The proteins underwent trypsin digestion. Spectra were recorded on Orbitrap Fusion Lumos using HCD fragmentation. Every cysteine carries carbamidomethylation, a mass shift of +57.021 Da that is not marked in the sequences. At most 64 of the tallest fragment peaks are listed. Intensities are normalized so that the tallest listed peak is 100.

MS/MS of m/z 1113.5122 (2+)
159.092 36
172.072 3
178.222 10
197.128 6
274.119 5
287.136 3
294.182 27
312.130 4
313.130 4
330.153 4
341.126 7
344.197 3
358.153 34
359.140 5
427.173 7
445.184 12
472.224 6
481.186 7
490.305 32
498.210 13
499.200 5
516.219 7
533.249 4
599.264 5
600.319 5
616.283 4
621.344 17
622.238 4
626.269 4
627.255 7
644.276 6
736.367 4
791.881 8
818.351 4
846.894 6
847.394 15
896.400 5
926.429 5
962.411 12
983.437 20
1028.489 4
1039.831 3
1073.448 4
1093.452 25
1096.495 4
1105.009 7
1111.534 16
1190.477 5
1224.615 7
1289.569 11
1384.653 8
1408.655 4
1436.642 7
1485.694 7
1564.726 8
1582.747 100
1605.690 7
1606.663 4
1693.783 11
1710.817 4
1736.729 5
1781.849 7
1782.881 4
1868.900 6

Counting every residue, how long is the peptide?
19 amino acid residues.

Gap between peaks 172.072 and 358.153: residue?
A gap of 186.081 fits tryptophan (W), residue mass 186.079.

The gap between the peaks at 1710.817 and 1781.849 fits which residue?
Between the peaks lies a gap of 71.032, matching alanine (A), for which the residue mass is 71.037.

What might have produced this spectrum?
NGWSAQPTCIKSCDMPVFK 0.99

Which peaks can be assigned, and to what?
- 159.092: imm. W
- 172.072: b2
- 197.128: int(PV)
- 274.119: int(WS)
- 287.136: int(SAQ)
- 294.182: y2
- 330.153: a3
- 341.126: b3-NH3
- 344.197: int(PVF)
- 358.153: b3
- 359.140: int(PTC)
- 427.173: b4-H2O
- 445.184: b4
- 472.224: int(PTCI)
- 490.305: y4
- 498.210: b5-H2O
- 499.200: b5-NH3
- 516.219: b5
- 600.319: int(PTCIK)
- 616.283: a6
- 621.344: y5
- 626.269: b6-H2O
- 627.255: b6-NH3
- 644.276: b6
- 736.367: y6
- 791.881: y13(2+)
- 846.894: y14-H2O(2+)
- 847.394: y14-NH3(2+)
- 896.400: y7
- 926.429: y16-NH3(2+)
- 983.437: y8
- 1105.009: precursor-NH3(2+)
- 1111.534: y9
- 1224.615: y10
- 1384.653: y11
- 1485.694: y12
- 1564.726: y13-H2O
- 1582.747: y13
- 1605.690: b14
- 1693.783: y14-NH3
- 1710.817: y14
- 1736.729: b15
- 1781.849: y15
- 1868.900: y16

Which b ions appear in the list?
b2, b3, b4, b5, b6, b14 and b15.